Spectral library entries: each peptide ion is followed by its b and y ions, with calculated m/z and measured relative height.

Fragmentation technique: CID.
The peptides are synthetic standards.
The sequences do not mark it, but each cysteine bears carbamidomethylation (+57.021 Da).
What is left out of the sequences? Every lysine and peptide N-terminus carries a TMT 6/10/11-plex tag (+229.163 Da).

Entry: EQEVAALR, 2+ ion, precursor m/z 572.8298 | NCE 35
175.119,21 <y1>; 288.203,3 <y2>; 359.240,33 <y3>; 430.277,10 <y4>; 487.271,16 <b2>; 529.346,56 <y5>
616.314,60 <b3>; 658.388,16 <y6>; 715.382,40 <b4>; 786.447,97 <y7>; 857.457,100 <b6>; 970.541,58 <b7>

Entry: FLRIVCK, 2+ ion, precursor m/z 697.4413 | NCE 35
376.276,77 <y1>; 377.239,50 <b1>; 380.258,2 <b4^2>; 429.792,6 <b5^2>; 452.784,12 <y5^2>; 490.323,31 <b2>
509.807,27 <b6^2>; 536.306,83 <y2>; 635.375,67 <y3>; 646.424,65 <b3>; 748.459,100 <y4>; 759.508,17 <b4>
858.576,33 <b5>; 904.560,17 <y5>; 1017.644,29 <y6>; 1018.607,27 <b6>

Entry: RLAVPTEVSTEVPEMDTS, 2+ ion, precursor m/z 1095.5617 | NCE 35
386.271,3 <b1>; 453.165,2 <y4>; 499.355,2 <b2>; 570.393,8 <b3>; 582.208,2 <y5>; 591.856,3 <b9^2>
642.380,6 <b10^2>; 669.461,30 <b4>; 679.260,39 <y6>; 706.901,38 <b11^2>; 756.435,31 <b12^2>; 766.514,1 <b5>
778.329,11 <y7>; 804.962,4 <b13^2>; 867.561,3 <b6>; 869.483,27 <b14^2>; 907.371,23 <y8>; 935.003,10 <b15^2>
992.517,100 <b16^2>; 996.604,30 <b7>; 1008.419,3 <y9>; 1043.040,14 <b17^2>; 1095.451,1 <y10>; 1182.704,6 <b9>
1194.519,1 <y11>; 1283.752,6 <b10>; 1412.795,39 <b11>; 1511.863,84 <b12>; 1521.662,10 <y14>; 1737.958,2 <b14>

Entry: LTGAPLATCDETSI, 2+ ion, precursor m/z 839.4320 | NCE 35
320.182,4 <y3>; 343.254,9 <b1>; 444.302,9 <b2>; 449.224,1 <y4>; 501.323,9 <b3>; 564.251,4 <y5>
572.361,100 <b4>; 669.413,1 <b5>; 724.282,29 <y6>; 782.497,62 <b6>; 825.329,42 <y7>; 853.534,72 <b7>
896.367,33 <y8>; 954.582,38 <b8>; 1106.503,60 <y10>; 1114.613,12 <b9>; 1177.541,3 <y11>; 1229.640,5 <b10>
1234.562,6 <y12>; 1335.610,12 <y13>; 1358.682,11 <b11>; 1459.730,4 <b12>

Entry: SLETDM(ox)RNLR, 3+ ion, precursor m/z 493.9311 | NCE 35
353.195,100 <y5^2>; 402.246,4 <y3>; 430.286,4 <b2>; 461.232,17 <y7^2>; 559.329,15 <b3>; 596.795,2 <b8^2>
653.337,4 <b9^2>; 775.404,74 <b5>

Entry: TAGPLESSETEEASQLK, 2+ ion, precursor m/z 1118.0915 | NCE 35
331.218,9 <b1>; 376.276,32 <y1>; 402.255,19 <b2>; 459.276,18 <b3>; 489.360,25 <y2>; 556.329,4 <b4>
617.418,14 <y3>; 669.413,29 <b5>; 704.450,38 <y4>; 775.488,46 <y5>; 783.888,2 <y12^2>; 798.456,69 <b6>
885.488,29 <b7>; 888.957,3 <y14^2>; 904.530,37 <y6>; 917.468,2 <y15^2>; 952.986,2 <y16^2>; 972.520,13 <b8>
1033.573,20 <y7>; 1101.562,38 <b9>; 1134.620,45 <y8>; 1202.610,14 <b10>; 1263.663,17 <y9>; 1331.653,32 <b11>
1350.695,40 <y10>; 1437.727,100 <y11>; 1460.695,43 <b12>; 1531.733,30 <b13>; 1566.770,30 <y12>; 1618.765,15 <b14>
1679.854,4 <y13>; 1746.823,21 <b15>; 1776.906,32 <y14>; 1833.928,43 <y15>; 1859.907,34 <b16>; 1904.965,22 <y16>

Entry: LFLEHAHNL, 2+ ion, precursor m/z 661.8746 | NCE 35
343.254,2 <b1>; 383.204,7 <y3>; 435.258,2 <b5^2>; 454.241,3 <y4>; 470.776,4 <b6^2>; 490.323,2 <b2>
539.306,16 <b7^2>; 591.300,3 <y5>; 596.327,100 <b8^2>; 603.407,2 <b3>; 720.342,1 <y6>; 732.449,6 <b4>
869.508,8 <b5>; 940.545,15 <b6>; 980.495,2 <y8>; 1077.604,2 <b7>